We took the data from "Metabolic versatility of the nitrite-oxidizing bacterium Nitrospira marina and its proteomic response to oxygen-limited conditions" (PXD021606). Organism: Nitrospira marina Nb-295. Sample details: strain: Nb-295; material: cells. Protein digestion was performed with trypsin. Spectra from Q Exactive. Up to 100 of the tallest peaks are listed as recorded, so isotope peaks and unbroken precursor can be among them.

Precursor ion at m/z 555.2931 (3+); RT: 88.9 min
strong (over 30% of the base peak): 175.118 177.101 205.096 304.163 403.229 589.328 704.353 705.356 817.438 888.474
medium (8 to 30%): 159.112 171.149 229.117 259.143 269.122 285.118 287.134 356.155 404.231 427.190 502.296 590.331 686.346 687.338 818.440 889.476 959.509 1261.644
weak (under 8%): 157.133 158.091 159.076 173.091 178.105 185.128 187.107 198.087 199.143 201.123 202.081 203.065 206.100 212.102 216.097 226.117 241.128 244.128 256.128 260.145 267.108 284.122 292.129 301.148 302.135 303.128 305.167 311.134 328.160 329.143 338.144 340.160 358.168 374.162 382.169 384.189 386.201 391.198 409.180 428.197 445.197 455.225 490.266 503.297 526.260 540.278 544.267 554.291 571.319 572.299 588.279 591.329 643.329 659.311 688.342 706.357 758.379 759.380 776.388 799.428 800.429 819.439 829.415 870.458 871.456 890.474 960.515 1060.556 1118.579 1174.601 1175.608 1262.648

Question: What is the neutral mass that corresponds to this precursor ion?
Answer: 1662.857 Da, the result of (m/z minus 1.00728) times 3.

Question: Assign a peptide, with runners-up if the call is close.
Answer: GFVVSGGTAALDSVVER
Reliability: firm, 99%

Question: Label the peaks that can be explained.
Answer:
  175.118 y1
  502.296 y4
  589.328 y5
  704.353 y6
  817.438 y7
  888.474 y8
  959.509 y9
  1060.556 y10
  1174.601 y12
  205.096 b2
  304.163 b3
  403.229 b4
  490.266 b5
  776.388 b9
  1261.644 b14
  158.091 y1-NH3
  287.134 y2-NH3
  386.201 y3-NH3
  571.319 y5-H2O
  572.299 y5-NH3
  686.346 y6-H2O
  799.428 y7-H2O
  870.458 y8-H2O
  871.456 y8-NH3
  687.338 b8-H2O
  758.379 b9-H2O
  829.415 b10-H2O
  177.101 a2
  157.133 int. AL-CO
  159.076 int. GT
  159.112 int. VS-CO
  171.149 int. VV-CO
  173.091 int. TA
  185.128 int. AL
  187.107 int. VS
  198.087 int. GGT-H2O
  199.143 int. VV
  201.123 int. LD-CO
  202.081 int. SGG
  203.065 int. DS
  216.097 int. GGT
  226.117 int. VSG-H2O
  229.117 int. LD
  244.128 int. VSG
  284.122 int. DSV-H2O
  301.148 int. VSGG
  302.135 int. DSV
  303.128 int. SGGT
  178.105 a2 isotope
  206.100 b2 isotope
  305.167 b3 isotope
  404.231 b4 isotope
  503.297 y4 isotope
  590.331 y5 isotope
  591.329 y5 2nd isotope
  688.342 b8-H2O isotope
  705.356 y6 isotope
  706.357 y6 2nd isotope
  759.380 b9-H2O isotope
  800.429 y7-H2O isotope
  818.440 y7 isotope
  819.439 y7 2nd isotope
  889.476 y8 isotope
  890.474 y8 2nd isotope
  960.515 y9 isotope
  1175.608 y12 isotope
  1262.648 b14 isotope

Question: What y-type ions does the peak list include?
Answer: y1, y4, y5, y6, y7, y8, y9, y10 and y12.

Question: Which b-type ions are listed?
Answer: b2, b3, b4, b5, b9 and b14.

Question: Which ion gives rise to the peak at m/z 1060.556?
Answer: The m/z 1060.556 peak is y10, meaning the last 10 residues (TAALDSVVER), charge 1+.